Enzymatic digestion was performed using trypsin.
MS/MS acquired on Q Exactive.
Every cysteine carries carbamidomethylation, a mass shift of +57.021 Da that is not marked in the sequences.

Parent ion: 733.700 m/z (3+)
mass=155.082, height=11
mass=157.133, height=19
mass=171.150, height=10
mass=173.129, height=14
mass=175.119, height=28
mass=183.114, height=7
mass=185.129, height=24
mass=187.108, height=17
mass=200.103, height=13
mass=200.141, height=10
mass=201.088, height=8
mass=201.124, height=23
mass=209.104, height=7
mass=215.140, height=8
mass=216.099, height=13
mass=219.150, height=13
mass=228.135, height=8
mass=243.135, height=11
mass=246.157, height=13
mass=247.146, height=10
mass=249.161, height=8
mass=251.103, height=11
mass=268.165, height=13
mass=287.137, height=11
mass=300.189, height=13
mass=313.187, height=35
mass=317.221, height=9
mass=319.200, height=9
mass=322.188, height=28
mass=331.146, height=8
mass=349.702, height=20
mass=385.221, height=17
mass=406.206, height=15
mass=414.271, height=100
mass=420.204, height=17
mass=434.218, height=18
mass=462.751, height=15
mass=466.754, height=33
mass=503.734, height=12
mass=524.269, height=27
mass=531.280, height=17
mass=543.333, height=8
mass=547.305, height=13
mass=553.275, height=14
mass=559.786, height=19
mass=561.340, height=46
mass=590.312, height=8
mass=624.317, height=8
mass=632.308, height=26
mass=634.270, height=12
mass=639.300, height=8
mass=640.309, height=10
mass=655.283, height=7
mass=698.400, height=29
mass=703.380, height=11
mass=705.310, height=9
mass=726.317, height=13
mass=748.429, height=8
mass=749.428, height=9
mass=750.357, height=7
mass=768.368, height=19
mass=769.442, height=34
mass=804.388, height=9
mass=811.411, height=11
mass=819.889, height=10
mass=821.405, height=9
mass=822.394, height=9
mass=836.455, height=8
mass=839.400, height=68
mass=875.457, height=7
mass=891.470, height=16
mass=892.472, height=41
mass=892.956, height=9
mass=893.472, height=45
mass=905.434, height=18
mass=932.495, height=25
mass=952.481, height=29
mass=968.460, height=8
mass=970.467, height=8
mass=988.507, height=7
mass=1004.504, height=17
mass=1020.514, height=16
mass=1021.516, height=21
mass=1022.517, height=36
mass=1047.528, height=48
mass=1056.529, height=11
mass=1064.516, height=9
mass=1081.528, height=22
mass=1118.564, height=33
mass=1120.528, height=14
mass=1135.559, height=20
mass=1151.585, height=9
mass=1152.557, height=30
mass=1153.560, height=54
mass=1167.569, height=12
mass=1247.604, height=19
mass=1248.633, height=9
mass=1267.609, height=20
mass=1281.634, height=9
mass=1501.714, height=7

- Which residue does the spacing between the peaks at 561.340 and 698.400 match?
  The distance between the peaks is 137.060, which fits the residue mass of histidine (H), 137.059.

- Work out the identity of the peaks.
  414.271 y4
839.400 b8
1047.528 y9
561.340 y5
313.187 internal QAL
769.442 y7
1118.564 y10
466.754 y8²⁺
1152.557 b11
952.481 b9
698.400 y6
524.269 y9²⁺
932.495 y8
185.129 internal AL
201.124 b2
1081.528 b10
349.702 y6²⁺
1135.559 b11-NH3
1267.609 b12
559.786 y10²⁺
1247.604 y11
768.368 b7
157.133 internal AL-CO
420.204 b8²⁺
385.221 y7²⁺
173.129 a2
553.275 b5
216.099 internal SQ
268.165 internal PGL
300.189 y3-NH3
200.103 internal QA
243.135 internal LE
811.411 a8
287.137 internal SQA
155.082 internal PG
640.309 b6
819.889 b15²⁺
821.405 b8-H2O
1064.516 b10-NH3
317.221 y3
970.467 b18²⁺
215.140 internal LE-CO
624.317 y11²⁺
201.088 internal EA
209.104 internal AH
750.357 b7-H2O
183.114 b2-H2O
1501.714 b14

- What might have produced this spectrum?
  {"LSSQHSQALEAN(+0.98)YAHFPGLK": "secure, 99%"}

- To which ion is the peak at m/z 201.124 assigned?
  The peak at m/z 201.124 is b2: the first 2 residues (LS), charge 1+.